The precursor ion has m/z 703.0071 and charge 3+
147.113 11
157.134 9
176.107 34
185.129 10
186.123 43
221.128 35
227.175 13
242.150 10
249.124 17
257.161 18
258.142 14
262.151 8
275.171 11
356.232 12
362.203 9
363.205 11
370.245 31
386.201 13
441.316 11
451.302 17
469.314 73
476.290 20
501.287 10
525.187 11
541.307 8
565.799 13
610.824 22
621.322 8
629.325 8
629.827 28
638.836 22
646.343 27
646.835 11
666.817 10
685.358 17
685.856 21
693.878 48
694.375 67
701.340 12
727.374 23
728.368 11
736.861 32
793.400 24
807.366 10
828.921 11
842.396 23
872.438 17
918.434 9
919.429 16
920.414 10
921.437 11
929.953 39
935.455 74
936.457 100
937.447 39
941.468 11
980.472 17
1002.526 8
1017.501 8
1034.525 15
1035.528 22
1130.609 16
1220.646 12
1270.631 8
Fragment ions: 147.113 (y1 +K), 541.307 (y4 +HKE), 727.374 (y6 +GE), 842.396 (y7 +N[+0.9840]), 941.468 (y8 +V), 1270.631 (y11 +NSK), 701.340 (y12(2+) +M), 736.861 (y13(2+) +A), 793.400 (y14(2+) +I), 828.921 (y15(2+) +A), 872.438 (y16(2+) +S), 929.953 (y17(2+) +D), 980.472 (y18(2+) +T), 249.124 (b2 +FT), 258.142 (y2-H2O), 262.151 (y4-H2O(2+)), 921.437 (y17-NH3(2+)), 221.128 (a2)
Shortlist: {"FTDSAIAMNSKVN[+0.9840]GEHKEK": 0.98}
Elemental formula: C89H143N25O32S; Theoretical neutral mass: 2106.0052 Da; Precursor error: -2.7 ppm; Cleavages seen: 13 of 18; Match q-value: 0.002; Residues the ladder does not order: N9-K11, G14-E15, H16-E18

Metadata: Organism: Mus musculus. Sample details: strain: NRAS-mutated mouse melanoma cells; material: cultured melanoma cells; medium: HAM F-12 with 10% fetal bovine serum; extract: anti-ARAF immunoprecipitation, on-bead tryptic digest. Digestion of the proteins employed trypsin. Data were collected with HCD fragmentation on Q Exactive HF-X.